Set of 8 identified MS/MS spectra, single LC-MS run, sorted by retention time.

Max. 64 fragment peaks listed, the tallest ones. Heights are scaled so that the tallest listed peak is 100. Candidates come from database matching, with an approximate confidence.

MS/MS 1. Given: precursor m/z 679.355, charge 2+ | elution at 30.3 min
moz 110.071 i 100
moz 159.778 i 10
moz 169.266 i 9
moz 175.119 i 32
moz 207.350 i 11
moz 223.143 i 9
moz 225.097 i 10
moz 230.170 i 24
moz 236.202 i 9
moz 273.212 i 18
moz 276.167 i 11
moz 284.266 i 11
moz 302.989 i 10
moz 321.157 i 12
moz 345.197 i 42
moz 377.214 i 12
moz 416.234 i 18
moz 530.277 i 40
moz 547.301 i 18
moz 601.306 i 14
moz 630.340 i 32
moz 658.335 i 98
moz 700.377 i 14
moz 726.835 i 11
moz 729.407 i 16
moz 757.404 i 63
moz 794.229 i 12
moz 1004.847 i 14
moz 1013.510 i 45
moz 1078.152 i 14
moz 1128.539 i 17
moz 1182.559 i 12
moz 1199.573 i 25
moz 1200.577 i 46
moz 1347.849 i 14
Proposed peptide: [+229.1629]-DANQVHSTTR (99%)
Elemental formula: C52[13C]4H93N18[15N]O20; Organism: Homo sapiens
Fragment matches: 175.12 -> y1, 276.17 -> y2, 377.21 -> y3, 601.31 -> y5, 700.38 -> y6, 1013.51 -> y9, 345.20 -> b1, 416.23 -> b2, 530.28 -> b3, 658.34 -> b4, 757.40 -> b5, 630.34 -> a4, 729.41 -> a5, 225.10 -> internal HS, 110.07 -> Imm-H, 230.17 -> cleaved tag

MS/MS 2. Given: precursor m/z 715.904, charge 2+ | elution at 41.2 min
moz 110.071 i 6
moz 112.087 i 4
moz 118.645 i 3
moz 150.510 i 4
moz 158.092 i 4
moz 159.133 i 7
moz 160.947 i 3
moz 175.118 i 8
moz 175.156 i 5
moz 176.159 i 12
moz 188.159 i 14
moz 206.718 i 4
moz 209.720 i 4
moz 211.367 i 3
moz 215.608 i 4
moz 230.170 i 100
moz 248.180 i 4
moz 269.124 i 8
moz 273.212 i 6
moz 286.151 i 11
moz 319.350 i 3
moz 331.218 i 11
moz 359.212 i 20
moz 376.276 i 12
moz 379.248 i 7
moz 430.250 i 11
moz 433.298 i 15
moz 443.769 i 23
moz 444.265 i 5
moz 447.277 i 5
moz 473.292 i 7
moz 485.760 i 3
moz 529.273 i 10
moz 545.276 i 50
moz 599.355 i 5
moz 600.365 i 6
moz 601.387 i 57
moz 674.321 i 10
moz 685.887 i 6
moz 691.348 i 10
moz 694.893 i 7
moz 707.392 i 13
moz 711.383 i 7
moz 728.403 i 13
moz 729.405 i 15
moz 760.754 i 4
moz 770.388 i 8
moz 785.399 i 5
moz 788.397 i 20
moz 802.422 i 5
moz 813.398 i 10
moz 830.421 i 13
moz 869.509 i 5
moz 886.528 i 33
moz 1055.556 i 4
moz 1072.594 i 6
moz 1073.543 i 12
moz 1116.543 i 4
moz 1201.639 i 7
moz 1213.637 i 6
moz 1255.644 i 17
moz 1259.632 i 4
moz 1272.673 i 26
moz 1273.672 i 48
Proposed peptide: [+229.1629]-EADERPAGK[+229.1629] (99%)
Elemental formula: C55[13C]8H105N15[15N]2O20; Organism: Homo sapiens
Fragment matches: 376.28 -> y1, 433.30 -> y2, 601.39 -> y4, 379.25 -> y5^2, 886.53 -> y6, 443.77 -> y6^2, 1072.59 -> y8, 359.21 -> b1, 430.25 -> b2, 545.28 -> b3, 674.32 -> b4, 830.42 -> b5, 869.51 -> y6-NH3, 813.40 -> b5-NH3, 331.22 -> a1, 802.42 -> a5, 707.39 -> p-NH3^2, 112.09 -> Imm-R-NH3, 230.17 -> cleaved tag

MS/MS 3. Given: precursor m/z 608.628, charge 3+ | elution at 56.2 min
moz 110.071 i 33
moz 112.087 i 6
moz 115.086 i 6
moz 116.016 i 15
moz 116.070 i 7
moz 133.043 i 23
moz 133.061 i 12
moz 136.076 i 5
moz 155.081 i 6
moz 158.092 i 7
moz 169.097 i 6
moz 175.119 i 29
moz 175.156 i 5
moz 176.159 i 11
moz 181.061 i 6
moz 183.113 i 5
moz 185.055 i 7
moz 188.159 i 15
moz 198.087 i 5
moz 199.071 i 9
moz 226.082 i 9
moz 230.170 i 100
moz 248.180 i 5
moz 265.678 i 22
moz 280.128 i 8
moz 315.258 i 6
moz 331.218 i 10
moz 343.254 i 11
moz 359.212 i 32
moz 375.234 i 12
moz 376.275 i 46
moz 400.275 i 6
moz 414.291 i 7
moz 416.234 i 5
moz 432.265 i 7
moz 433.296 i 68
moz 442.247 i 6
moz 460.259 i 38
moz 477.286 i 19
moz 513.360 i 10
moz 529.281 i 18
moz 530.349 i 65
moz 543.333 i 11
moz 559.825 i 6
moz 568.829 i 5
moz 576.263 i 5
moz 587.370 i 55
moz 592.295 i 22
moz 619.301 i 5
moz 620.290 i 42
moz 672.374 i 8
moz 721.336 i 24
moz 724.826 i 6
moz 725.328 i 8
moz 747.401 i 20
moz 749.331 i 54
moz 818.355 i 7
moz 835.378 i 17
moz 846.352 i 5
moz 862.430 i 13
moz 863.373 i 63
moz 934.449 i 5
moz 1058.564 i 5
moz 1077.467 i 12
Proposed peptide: [+229.1629]-ETC[+57.0215]ENVDC[+57.0215]GPGK[+229.1629] (99%)
Elemental formula: C68[13C]8H124N18[15N]2O27S2; Organism: Homo sapiens
Fragment matches: 376.28 -> y1, 433.30 -> y2, 530.35 -> y3, 265.68 -> y3^2, 587.37 -> y4, 747.40 -> y5, 862.43 -> y6, 359.21 -> b1, 460.26 -> b2, 620.29 -> b3, 749.33 -> b4, 863.37 -> b5, 1077.47 -> b7, 724.83 -> y11-NH3^2, 442.25 -> b2-H2O, 846.35 -> b5-NH3, 331.22 -> a1, 432.27 -> a2, 592.30 -> a3, 721.34 -> a4, 835.38 -> a5, 155.08 -> internal GP, 133.04 -> Imm-C(cam), 230.17 -> cleaved tag, 725.33 -> y11-NH3^2 13C

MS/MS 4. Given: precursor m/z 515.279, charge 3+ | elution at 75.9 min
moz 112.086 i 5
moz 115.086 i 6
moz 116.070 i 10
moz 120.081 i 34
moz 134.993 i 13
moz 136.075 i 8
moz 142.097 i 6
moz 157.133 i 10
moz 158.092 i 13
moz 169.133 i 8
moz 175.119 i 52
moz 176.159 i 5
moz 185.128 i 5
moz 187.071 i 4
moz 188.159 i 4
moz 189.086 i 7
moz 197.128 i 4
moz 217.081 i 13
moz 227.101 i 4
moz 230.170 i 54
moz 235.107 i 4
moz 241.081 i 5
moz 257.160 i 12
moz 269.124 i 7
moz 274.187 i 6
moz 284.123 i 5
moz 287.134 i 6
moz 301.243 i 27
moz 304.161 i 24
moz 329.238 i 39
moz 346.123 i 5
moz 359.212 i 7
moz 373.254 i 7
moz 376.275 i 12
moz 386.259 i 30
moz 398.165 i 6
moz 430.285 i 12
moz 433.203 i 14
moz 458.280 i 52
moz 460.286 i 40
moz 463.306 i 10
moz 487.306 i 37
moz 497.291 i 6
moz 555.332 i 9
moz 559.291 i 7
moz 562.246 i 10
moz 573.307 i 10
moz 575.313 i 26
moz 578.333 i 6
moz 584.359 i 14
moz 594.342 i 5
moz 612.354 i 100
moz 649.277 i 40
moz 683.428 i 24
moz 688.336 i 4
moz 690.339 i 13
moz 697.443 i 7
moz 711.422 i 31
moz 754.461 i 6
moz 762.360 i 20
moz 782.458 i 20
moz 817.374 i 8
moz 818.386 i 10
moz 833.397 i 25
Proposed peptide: [+229.1629]-VGEPVALSEEER (99%)
Elemental formula: C63[13C]4H111N16[15N]O24; Organism: Homo sapiens
Fragment matches: 175.12 -> y1, 304.16 -> y2, 433.20 -> y3, 562.25 -> y4, 649.28 -> y5, 762.36 -> y6, 833.40 -> y7, 329.24 -> b1, 386.26 -> b2, 612.35 -> b4, 711.42 -> b5, 782.46 -> b6, 158.09 -> y1-NH3, 287.13 -> y2-NH3, 497.29 -> b3-H2O, 594.34 -> b4-H2O, 301.24 -> a1, 487.31 -> a3, 584.36 -> a4, 683.43 -> a5, 754.46 -> a6, 157.13 -> internal AL-CO, 169.13 -> internal PV-CO, 185.13 -> internal AL, 187.07 -> internal GE, 189.09 -> internal SE-CO, 197.13 -> internal PV, 217.08 -> internal SE, 227.10 -> internal EP, 284.12 -> internal GEP, 346.12 -> internal SEE, 112.09 -> Imm-R-NH3, 230.17 -> cleaved tag

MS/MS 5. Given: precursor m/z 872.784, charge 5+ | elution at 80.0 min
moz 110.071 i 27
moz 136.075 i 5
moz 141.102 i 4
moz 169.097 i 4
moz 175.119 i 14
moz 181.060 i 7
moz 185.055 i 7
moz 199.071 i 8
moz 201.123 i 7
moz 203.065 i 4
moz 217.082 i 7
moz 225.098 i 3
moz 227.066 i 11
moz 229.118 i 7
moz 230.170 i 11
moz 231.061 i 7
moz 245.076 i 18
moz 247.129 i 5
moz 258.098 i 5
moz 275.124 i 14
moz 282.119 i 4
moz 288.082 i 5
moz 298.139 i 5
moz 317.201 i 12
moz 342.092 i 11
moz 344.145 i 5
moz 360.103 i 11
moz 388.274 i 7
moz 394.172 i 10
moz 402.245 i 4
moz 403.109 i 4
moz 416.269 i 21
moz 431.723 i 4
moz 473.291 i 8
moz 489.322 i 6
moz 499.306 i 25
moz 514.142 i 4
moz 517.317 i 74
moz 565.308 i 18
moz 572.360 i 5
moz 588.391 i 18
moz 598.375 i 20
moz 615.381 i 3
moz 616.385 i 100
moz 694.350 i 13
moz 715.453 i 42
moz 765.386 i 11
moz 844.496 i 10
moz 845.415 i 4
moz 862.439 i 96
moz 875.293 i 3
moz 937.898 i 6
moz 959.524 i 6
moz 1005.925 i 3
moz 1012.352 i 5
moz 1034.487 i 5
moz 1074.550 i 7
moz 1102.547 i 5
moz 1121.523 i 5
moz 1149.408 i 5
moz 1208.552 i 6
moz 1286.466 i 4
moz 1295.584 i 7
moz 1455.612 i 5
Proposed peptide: [+229.1629]-SVTVVEDDEDEDGDDLLHHHHGSHC[+57.0215]SSSGDPAEYNLR (99%)
Elemental formula: C176[13C]4H268N53[15N]O71S; Organism: Homo sapiens
Fragment matches: 175.12 -> y1, 402.25 -> y3, 565.31 -> y4, 694.35 -> y5, 765.39 -> y6, 862.44 -> y7, 431.72 -> y7^2, 1034.49 -> y9, 1121.52 -> y10, 1208.55 -> y11, 1295.58 -> y12, 1455.61 -> y13, 1005.93 -> y18^2, 317.20 -> b1, 416.27 -> b2, 517.32 -> b3, 616.39 -> b4, 715.45 -> b5, 844.50 -> b6, 959.52 -> b7, 1074.55 -> b8, 845.42 -> y7-NH3, 499.31 -> b3-H2O, 598.38 -> b4-H2O, 388.27 -> a2, 489.32 -> a3, 588.39 -> a4, 141.10 -> internal PA-CO, 169.10 -> internal PA, 201.12 -> internal VT, 203.07 -> internal DD-CO, 217.08 -> internal ED-CO, 225.10 -> internal SH, 227.07 -> internal ED-H2O, 229.12 -> internal VE, 231.06 -> internal DD, 245.08 -> internal ED, 247.13 -> internal HH-CO, 275.12 -> internal HH, 282.12 -> internal HGS, 288.08 -> internal DGD, 298.14 -> internal PAE, 342.09 -> internal EDD-H2O, 344.15 -> internal VED, 360.10 -> internal EDD, 403.11 -> internal DGDD, 110.07 -> Imm-H, 136.08 -> Imm-Y, 230.17 -> cleaved tag

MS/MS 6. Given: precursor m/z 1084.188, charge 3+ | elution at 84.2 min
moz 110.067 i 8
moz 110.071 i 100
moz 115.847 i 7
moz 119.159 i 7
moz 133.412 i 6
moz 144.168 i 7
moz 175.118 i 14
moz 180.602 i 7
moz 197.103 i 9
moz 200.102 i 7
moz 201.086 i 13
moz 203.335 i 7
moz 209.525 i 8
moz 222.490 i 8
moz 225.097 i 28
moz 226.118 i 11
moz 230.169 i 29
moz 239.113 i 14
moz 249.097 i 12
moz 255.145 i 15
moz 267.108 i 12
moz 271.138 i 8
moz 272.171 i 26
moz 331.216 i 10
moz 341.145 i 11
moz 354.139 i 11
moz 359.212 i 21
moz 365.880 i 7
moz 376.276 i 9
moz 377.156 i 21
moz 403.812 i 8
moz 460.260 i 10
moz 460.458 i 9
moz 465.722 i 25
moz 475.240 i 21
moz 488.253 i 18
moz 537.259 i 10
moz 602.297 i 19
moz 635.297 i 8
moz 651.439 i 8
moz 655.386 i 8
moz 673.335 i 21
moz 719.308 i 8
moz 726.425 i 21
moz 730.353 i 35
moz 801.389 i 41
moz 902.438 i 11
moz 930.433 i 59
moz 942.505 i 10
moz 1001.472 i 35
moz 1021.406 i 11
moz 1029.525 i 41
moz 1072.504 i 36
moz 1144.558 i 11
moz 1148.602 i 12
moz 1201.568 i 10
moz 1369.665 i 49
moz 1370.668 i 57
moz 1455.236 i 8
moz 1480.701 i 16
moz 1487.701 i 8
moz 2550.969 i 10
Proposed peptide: [+229.1629]-EENAGAEAAQSLSHEQPQDSSEAGAAALPR (99%)
Elemental formula: C130[13C]4H213N40[15N]O53; Organism: Homo sapiens
Fragment matches: 175.12 -> y1, 272.17 -> y2, 655.39 -> y7, 726.43 -> y8, 942.51 -> y10, 1029.53 -> y11, 1144.56 -> y12, 1369.67 -> y14, 359.21 -> b1, 488.25 -> b2, 602.30 -> b3, 673.34 -> b4, 730.35 -> b5, 801.39 -> b6, 930.43 -> b7, 1001.47 -> b8, 1072.50 -> b9, 1487.70 -> b13, 255.15 -> y2-NH3, 1480.70 -> y15-NH3, 331.22 -> a1, 460.26 -> a2, 902.44 -> a7, 197.10 -> internal SH-CO, 200.10 -> internal AQ, 201.09 -> internal AE, 225.10 -> internal SH, 226.12 -> internal QP, 239.11 -> internal HE-CO, 249.10 -> internal HE-H2O, 267.11 -> internal HE, 271.14 -> internal AAQ, 341.15 -> internal PQD, 354.14 -> internal SHE, 110.07 -> Imm-H, 230.17 -> cleaved tag, 1370.67 -> y14 13C

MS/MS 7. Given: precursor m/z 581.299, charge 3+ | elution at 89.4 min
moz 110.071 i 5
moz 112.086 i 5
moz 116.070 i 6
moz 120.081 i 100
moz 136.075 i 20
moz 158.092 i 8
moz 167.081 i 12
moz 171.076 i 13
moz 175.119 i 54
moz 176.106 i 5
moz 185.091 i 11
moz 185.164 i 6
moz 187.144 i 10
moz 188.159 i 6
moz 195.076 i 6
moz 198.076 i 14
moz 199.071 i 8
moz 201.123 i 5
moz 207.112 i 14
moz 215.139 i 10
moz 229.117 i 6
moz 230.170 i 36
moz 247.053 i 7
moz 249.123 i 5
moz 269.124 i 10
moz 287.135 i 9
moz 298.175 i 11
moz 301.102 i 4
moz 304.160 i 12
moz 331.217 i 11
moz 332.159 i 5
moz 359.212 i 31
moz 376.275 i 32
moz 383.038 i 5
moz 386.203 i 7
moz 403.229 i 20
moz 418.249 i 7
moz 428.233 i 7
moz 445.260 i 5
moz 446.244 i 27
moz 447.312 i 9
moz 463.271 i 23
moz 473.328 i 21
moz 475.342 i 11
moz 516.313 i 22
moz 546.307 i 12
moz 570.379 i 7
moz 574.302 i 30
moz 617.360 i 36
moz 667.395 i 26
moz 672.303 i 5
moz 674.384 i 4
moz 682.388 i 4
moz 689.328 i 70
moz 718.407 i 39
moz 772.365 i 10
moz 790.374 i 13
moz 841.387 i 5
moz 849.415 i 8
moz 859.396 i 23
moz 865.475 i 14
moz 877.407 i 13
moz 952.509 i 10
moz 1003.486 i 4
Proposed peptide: [+229.1629]-ESQDTSFTTLVER (99%)
Elemental formula: C71[13C]4H121N18[15N]O28; Organism: Homo sapiens
Fragment matches: 175.12 -> y1, 304.16 -> y2, 403.23 -> y3, 516.31 -> y4, 617.36 -> y5, 718.41 -> y6, 865.48 -> y7, 952.51 -> y8, 359.21 -> b1, 446.24 -> b2, 574.30 -> b3, 689.33 -> b4, 790.37 -> b5, 877.41 -> b6, 158.09 -> y1-NH3, 287.14 -> y2-NH3, 386.20 -> y3-NH3, 428.23 -> b2-H2O, 672.30 -> b4-NH3, 772.37 -> b5-H2O, 859.40 -> b6-H2O, 331.22 -> a1, 418.25 -> a2, 546.31 -> a3, 849.42 -> a6, 187.14 -> internal TL-CO, 201.12 -> internal VE-CO, 215.14 -> internal TL, 229.12 -> internal VE, 249.12 -> internal FT, 112.09 -> Imm-R-NH3, 120.08 -> Imm-F, 230.17 -> cleaved tag

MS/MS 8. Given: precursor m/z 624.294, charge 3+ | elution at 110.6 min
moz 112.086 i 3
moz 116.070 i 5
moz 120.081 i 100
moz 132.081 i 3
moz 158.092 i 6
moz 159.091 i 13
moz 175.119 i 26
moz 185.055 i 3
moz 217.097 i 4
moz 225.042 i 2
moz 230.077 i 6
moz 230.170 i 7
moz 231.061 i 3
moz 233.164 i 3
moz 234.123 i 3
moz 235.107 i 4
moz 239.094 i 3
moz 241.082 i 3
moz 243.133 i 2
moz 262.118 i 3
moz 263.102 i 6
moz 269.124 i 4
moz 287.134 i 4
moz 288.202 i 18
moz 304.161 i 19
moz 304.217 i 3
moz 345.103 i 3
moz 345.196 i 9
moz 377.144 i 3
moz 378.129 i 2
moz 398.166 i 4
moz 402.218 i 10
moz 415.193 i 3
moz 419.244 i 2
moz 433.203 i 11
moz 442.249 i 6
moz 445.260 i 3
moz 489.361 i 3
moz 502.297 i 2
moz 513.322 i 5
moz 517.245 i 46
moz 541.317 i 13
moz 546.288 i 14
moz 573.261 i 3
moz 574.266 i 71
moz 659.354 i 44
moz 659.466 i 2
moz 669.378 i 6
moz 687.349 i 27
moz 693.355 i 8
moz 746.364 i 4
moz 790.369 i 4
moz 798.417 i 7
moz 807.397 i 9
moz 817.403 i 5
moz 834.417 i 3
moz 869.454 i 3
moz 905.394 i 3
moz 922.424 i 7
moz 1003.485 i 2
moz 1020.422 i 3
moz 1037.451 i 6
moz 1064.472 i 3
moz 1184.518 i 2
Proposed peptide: [+229.1629]-GDDGIFDDNFIEER (99%)
Elemental formula: C78[13C]4H120N19[15N]O30; Organism: Homo sapiens
Fragment matches: 175.12 -> y1, 304.16 -> y2, 433.20 -> y3, 546.29 -> y4, 693.36 -> y5, 807.40 -> y6, 922.42 -> y7, 1037.45 -> y8, 1184.52 -> y9, 402.22 -> b2, 517.25 -> b3, 574.27 -> b4, 687.35 -> b5, 834.42 -> b6, 1064.47 -> b8, 158.09 -> y1-NH3, 287.13 -> y2-NH3, 415.19 -> y3-H2O, 790.37 -> y6-NH3, 905.39 -> y7-NH3, 1020.42 -> y8-NH3, 659.35 -> a5, 230.08 -> internal DN, 231.06 -> internal DD, 234.12 -> internal NF-CO, 235.11 -> internal FD-CO, 243.13 -> internal IE, 262.12 -> internal NF, 263.10 -> internal FD, 345.10 -> internal DDN, 377.14 -> internal DNF, 378.13 -> internal FDD, 112.09 -> Imm-R-NH3, 120.08 -> Imm-F, 230.17 -> cleaved tag

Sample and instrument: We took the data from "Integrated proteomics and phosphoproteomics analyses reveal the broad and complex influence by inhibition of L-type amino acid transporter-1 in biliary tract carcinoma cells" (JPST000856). The specimen is from Homo sapiens. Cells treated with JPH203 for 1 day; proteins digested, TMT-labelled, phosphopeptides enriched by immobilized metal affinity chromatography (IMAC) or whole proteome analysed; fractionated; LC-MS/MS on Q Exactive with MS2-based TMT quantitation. Conditions of this sample: strain: KKU-213; material: biliary tract cancer cells; extract: whole proteome. The digest was prepared with trypsin. The instrument used was Q Exactive.